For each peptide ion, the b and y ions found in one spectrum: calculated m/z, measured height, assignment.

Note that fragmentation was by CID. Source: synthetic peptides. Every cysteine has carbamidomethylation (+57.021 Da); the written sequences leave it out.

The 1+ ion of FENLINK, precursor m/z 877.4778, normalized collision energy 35
'261.156' '19' (y2)
'277.118' '17' (b2)
'374.240' '30' (y3)
'391.161' '62' (b3)
'487.324' '21' (y4)
'504.245' '100' (b4)
'601.367' '71' (y5)
'617.329' '54' (b5)
'730.409' '7' (y6)
'731.372' '15' (b6)

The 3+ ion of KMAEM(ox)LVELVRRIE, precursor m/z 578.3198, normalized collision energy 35
'261.145' '1' (y2)
'393.253' '8' (y6++)
'457.775' '1' (y7++)
'507.309' '2' (y8++)
'563.851' '4' (y9++)
'637.368' '5' (y10++)
'701.890' '7' (y11++)
'720.342' '1' (b6)
'737.408' '62' (y12++)
'785.499' '1' (y6)
'793.449' '5' (b13++)
'802.929' '100' (y13++)
'948.453' '1' (b8)

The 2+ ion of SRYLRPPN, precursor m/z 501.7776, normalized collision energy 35
'230.114' '18' (y2)
'244.140' '25' (b2)
'327.166' '100' (y3)
'338.698' '18' (b5++)
'380.211' '4' (y6++)
'387.224' '7' (b6++)
'407.204' '3' (b3)
'435.751' '8' (b7++)
'458.262' '45' (y7++)
'483.267' '66' (y4)
'520.288' '18' (b4)
'596.352' '26' (y5)
'676.389' '22' (b5)
'759.415' '58' (y6)

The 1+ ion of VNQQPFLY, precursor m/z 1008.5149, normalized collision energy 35
'342.177' '2' (b3)
'470.236' '17' (b4)
'539.286' '60' (y4)
'567.289' '3' (b5)
'667.345' '8' (y5)
'714.357' '14' (b6)
'795.404' '9' (y6)
'827.441' '100' (b7)

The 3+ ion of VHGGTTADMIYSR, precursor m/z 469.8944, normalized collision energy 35
'213.111' '1' (y3++)
'262.151' '7' (y2)
'269.653' '7' (y4++)
'312.659' '2' (b7++)
'335.173' '10' (y5++)
'370.172' '11' (b8++)
'392.687' '9' (y6++)
'425.214' '100' (y3)
'428.205' '2' (y7++)
'435.692' '27' (b9++)
'452.225' '5' (b5)
'478.729' '14' (y8++)
'492.234' '57' (b10++)
'538.298' '30' (y4)
'553.273' '2' (b6)
'573.766' '11' (b11++)
'617.282' '3' (b12++)
'624.310' '8' (b7)
'669.339' '5' (y5)
'739.337' '14' (b8)
'784.366' '4' (y6)
'870.377' '19' (b9)

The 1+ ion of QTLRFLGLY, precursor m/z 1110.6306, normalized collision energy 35
'465.271' '9' (y4)
'499.299' '15' (b4)
'612.339' '27' (y5)
'646.367' '8' (b5)
'759.451' '8' (b6)
'768.440' '12' (y6)
'816.473' '18' (b7)
'881.524' '15' (y7)
'929.557' '100' (b8)
'982.572' '5' (y8)